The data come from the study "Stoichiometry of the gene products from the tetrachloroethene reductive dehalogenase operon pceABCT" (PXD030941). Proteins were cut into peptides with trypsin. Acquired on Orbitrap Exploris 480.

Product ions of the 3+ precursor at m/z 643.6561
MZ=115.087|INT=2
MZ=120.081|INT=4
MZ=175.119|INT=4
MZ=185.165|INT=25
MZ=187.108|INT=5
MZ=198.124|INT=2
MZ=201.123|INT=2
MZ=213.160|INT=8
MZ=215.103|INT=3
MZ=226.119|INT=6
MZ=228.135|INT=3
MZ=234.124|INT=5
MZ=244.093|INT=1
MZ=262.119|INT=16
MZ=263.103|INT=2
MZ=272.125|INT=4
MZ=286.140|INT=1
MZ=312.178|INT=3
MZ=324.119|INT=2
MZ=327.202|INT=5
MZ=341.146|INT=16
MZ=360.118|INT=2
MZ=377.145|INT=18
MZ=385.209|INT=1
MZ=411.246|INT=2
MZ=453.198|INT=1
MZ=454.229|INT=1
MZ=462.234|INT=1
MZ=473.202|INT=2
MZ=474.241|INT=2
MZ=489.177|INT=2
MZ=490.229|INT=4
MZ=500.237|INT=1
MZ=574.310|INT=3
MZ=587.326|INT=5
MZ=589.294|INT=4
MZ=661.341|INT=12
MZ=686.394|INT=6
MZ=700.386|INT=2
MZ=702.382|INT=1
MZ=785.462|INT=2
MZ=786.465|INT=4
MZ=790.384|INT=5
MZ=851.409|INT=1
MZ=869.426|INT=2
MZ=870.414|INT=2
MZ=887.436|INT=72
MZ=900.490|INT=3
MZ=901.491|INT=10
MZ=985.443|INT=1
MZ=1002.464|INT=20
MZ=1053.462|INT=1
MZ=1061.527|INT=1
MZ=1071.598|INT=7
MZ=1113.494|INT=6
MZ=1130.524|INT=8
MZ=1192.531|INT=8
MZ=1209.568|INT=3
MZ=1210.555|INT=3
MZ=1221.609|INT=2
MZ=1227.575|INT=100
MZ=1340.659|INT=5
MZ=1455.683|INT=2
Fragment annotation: y1 +R (175.119), y2 +H (312.178), y3 +V (411.246), y4 +Y (574.310), y5 +S (661.341), y6 +E (790.384), y7 +P (887.436), y8 +D (1002.464), y9 +Q (1130.524), y10 +P (1227.575), y11 +I (1340.659), y12 +D (1455.683), b2 +VI (213.160), b3 +N (327.202), b5 +FD (589.294), b6 +I (702.382), y7-H2O (869.426), y7-NH3 (870.414), y8-NH3 (985.443), y9-NH3 (1113.494), y10-H2O (1209.568), y10-NH3 (1210.555), a2 (185.165), int PQ-CO (198.124), int PQ (226.119), int IN (228.135), int NF-CO (234.124), int QD (244.093), int NF (262.119), int FD (263.103), int PQD (341.146), int NFD (377.145), int DIPQ (454.229), int INFD (490.229), imm(F) (120.081)
Best candidate: VINFDIPQDPESYVHR
ID confidence: 99%
Elemental formula: C87H129N23O27
Monoisotopic mass: 1927.9428 Da
Error: +1.9 ppm
Intensity explained: 82%
Bond coverage: 14 of 15
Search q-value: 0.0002
Neutral mass: 1927.946 Da
Termini: one end was not made by the enzyme